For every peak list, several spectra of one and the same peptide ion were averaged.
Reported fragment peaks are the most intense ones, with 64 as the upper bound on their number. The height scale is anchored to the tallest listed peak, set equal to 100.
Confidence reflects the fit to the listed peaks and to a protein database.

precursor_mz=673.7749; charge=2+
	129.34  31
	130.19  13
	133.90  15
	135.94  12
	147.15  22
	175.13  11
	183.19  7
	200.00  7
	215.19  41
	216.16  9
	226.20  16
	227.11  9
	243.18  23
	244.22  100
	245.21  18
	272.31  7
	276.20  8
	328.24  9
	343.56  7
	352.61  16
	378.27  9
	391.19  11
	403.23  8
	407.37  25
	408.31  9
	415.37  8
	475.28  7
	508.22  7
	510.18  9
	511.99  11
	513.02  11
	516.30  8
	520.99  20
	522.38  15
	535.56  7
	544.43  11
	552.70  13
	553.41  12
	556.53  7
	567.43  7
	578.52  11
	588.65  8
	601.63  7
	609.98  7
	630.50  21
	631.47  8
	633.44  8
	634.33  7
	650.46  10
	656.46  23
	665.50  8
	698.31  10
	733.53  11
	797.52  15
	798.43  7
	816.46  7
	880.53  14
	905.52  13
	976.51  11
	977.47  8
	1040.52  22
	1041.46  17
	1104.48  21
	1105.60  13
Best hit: LEC[+57.0215]M[+15.9949]M[+15.9949]QDYPK, probability 99%
Elemental formula: C55H87N13O20S3
Fragment annotation:
	129.34  31 "y(1)-H2O"
	130.19  13 "?"
	133.90  15 "?"
	135.94  12 "?"
	147.15  22 "y(1)"
	175.13  11 "?"
	183.19  7 "?"
	200.00  7 "?"
	215.19  41 "a(2)"
	216.16  9 "?"
	226.20  16 "y(2)-H2O"
	227.11  9 "?"
	243.18  23 "b(2)"
	244.22  100 "y(2)"
	245.21  18 "?"
	272.31  7 "?"
	276.20  8 "?"
	328.24  9 "?"
	343.56  7 "?"
	352.61  16 "?"
	378.27  9 "?"
	391.19  11 "?"
	403.23  8 "b(3)"
	407.37  25 "y(3)"
	408.31  9 "y(3) iso1"
	415.37  8 "?"
	475.28  7 "?"
	508.22  7 "?"
	510.18  9 "?"
	511.99  11 "?"
	513.02  11 "?"
	516.30  8 "?"
	520.99  20 "?"
	522.38  15 "y(4)"
	535.56  7 "?"
	544.43  11 "?"
	552.70  13 "?"
	553.41  12 "?"
	556.53  7 "?"
	567.43  7 "?"
	578.52  11 "?"
	588.65  8 "?"
	601.63  7 "?"
	609.98  7 "?"
	630.50  21 "?"
	631.47  8 "?"
	633.44  8 "y(5)-NH3"
	634.33  7 "?"
	650.46  10 "y(5)"
	656.46  23 "?"
	665.50  8 "?"
	698.31  10 "?"
	733.53  11 "?"
	797.52  15 "y(6)"
	798.43  7 "y(6) iso1"
	816.46  7 "?"
	880.53  14 "?"
	905.52  13 "?"
	976.51  11 "?"
	977.47  8 "?"
	1040.52  22 "?"
	1041.46  17 "?"
	1104.48  21 "y(8)"
	1105.60  13 "y(8) iso1"

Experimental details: Biological source: Zea mays. Precursors were fragmented using HCD. The fragment scans are low resolution (about ±0.5 m/z).